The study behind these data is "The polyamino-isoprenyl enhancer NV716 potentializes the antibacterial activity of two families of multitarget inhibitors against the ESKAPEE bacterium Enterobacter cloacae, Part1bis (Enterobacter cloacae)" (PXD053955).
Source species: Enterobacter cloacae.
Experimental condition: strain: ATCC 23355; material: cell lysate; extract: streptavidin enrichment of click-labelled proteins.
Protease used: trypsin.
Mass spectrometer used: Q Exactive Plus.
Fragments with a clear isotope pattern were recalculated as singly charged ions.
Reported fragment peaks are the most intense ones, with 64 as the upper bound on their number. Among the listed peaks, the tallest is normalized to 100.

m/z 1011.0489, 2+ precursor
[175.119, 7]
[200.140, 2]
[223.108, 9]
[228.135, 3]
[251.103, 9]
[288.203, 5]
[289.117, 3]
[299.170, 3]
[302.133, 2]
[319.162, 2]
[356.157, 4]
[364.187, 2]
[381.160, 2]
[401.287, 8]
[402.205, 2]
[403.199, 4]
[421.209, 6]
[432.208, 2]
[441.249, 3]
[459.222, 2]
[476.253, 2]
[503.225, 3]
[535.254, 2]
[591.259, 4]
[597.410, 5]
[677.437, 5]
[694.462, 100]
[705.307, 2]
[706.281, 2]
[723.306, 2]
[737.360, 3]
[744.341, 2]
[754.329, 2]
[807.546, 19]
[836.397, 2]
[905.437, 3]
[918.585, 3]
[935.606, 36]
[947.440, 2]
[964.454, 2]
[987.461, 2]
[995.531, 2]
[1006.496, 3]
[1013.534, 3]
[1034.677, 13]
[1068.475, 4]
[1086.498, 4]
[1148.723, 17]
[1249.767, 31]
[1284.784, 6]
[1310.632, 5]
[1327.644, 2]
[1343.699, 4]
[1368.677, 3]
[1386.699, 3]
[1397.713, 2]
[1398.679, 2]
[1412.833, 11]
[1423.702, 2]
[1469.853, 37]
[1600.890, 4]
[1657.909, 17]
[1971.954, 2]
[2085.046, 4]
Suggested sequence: SYIGMGYTNVQLPPVILR
Estimated confidence: 99%
PTMs: none | Chemical formula: C93H149N23O25S | Error: +0.8 ppm | Explained intensity: 80% | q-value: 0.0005 | Source protein: Glycine dehydrogenase (decarboxylating) (gcvP, A0A2T4XXP2) | Species: Enterobacter cloacae
Assigned peaks:
- 175.119: y1
- 200.140: internal-VQ-CO
- 223.108: a2
- 228.135: internal-VQ
- 251.103: b2
- 288.203: y2
- 364.187: b3
- 401.287: y3
- 403.199: b4-H2O
- 421.209: b4
- 591.259: b6-H2O
- 597.410: y5
- 677.437: y6-NH3
- 694.462: y6
- 754.329: b7-H2O
- 807.546: y7
- 918.585: y8-NH3
- 935.606: y8
- 1034.677: y9
- 1068.475: b10-H2O
- 1086.498: b10
- 1148.723: y10
- 1249.767: y11
- 1327.644: b12
- 1412.833: y12
- 1469.853: y13
- 1600.890: y14
- 1657.909: y15